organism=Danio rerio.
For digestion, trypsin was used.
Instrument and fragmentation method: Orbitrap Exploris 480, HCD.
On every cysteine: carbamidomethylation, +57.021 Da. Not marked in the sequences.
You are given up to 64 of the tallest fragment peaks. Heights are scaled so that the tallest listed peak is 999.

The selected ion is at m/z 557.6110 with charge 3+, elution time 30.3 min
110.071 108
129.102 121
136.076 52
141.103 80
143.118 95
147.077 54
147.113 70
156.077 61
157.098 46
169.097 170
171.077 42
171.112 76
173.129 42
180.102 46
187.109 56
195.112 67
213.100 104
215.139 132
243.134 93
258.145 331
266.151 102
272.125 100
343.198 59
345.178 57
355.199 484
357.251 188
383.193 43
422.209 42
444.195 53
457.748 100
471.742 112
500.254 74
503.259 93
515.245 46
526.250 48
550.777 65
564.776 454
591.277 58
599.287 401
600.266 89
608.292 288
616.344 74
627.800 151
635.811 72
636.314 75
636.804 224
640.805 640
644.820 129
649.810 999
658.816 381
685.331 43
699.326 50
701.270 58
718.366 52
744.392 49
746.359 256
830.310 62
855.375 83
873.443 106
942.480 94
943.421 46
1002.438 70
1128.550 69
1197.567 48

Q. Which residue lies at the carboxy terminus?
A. Alanine, A.

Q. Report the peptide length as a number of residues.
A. 17 residues long.

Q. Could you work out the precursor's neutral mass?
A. 1669.811 Da, where the mass equals 3 times (m/z − 1.00728).

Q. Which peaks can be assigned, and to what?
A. y3 at 258.145, y4 at 355.199, b2 at 157.098, b3 at 272.125, b7 at 746.359, b8++ at 422.209, b9 at 942.480, b9++ at 471.742, b10++ at 500.254, b11 at 1128.550, b11++ at 564.776, b12++ at 608.292, b13++ at 658.816, b12-H2O at 1197.567, b12-H2O++ at 599.287, b13-H2O++ at 649.810, a2 at 129.102, a7 at 718.366, int PA-CO at 141.103, int PA at 169.097, int PP at 195.112, int PPA at 266.151, int PVGE at 383.193, imm. H at 110.071

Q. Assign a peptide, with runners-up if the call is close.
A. VGDVTHHPVGESTPPAA
Assignment confidence: almost certain, 99%

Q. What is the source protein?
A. Dolichyl-diphosphooligosaccharide--protein glycosyltransferase 48 kDa subunit (ddost, Q6NYS8), residues 293 to 309.